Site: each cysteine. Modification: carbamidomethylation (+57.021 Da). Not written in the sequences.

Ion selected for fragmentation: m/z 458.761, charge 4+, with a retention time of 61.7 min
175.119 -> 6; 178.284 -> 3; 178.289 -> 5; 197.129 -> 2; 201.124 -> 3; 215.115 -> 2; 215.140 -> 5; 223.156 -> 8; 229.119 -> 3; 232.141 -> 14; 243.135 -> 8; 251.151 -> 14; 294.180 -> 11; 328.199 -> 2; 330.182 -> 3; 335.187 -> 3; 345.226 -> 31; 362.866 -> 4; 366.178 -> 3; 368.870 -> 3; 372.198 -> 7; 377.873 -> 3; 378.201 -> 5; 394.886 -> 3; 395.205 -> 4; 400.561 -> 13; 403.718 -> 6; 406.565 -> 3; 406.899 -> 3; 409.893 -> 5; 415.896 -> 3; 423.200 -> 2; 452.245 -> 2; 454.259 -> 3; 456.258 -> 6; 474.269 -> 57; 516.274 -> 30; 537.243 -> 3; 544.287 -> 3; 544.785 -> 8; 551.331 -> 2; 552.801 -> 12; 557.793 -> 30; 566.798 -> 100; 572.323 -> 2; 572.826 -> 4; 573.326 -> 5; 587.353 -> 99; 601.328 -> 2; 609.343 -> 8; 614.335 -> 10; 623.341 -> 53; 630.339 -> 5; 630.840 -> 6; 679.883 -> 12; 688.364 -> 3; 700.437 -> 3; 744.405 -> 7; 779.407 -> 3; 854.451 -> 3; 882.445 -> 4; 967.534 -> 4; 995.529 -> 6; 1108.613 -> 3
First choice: HLDGNIRPQTILELGR, probability 99%
Mods: none | Molecular formula: C79H134N26O24 | Backbone bonds with an ion: 13 of 15 | Source protein: Adenosine deaminase (add, Q8X661) | Taxon: Escherichia coli | Stretches of unproven order: H1-L2, I6-R7
Ion assignments: 175.119 = y(1), 197.129 = internal TI-H2O, 201.124 = internal LD-CO, 215.115 = y(2)-NH3, 215.140 = internal TI, 223.156 = a(2), 229.119 = internal LD, 232.141 = y(2), 243.135 = internal LE, 251.151 = b(2), 294.180 = y(5)^2, 328.199 = y(3)-NH3, 345.226 = y(3), 366.178 = b(3), 378.201 = b(10)^3, 395.205 = b(7)-NH3^2, 403.718 = b(7)^2, 415.896 = b(11)^3, 423.200 = b(4), 452.245 = b(8)^2, 454.259 = p-H2O^4, 456.258 = y(4)-H2O, 474.269 = y(4), 516.274 = b(9)^2, 537.243 = b(5), 557.793 = b(10)-H2O^2, 566.798 = b(10)^2, 587.353 = y(5), 614.335 = b(11)-H2O^2, 623.341 = b(11)^2, 679.883 = b(12)^2, 700.437 = y(6), 744.405 = b(13)^2

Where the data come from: Material from Escherichia coli was analysed. Recorded for this sample: fraction: peptide SEC fraction 10. Protease: trypsin. The fragmentation method was HCD, and the measurements were made on Orbitrap Fusion Lumos.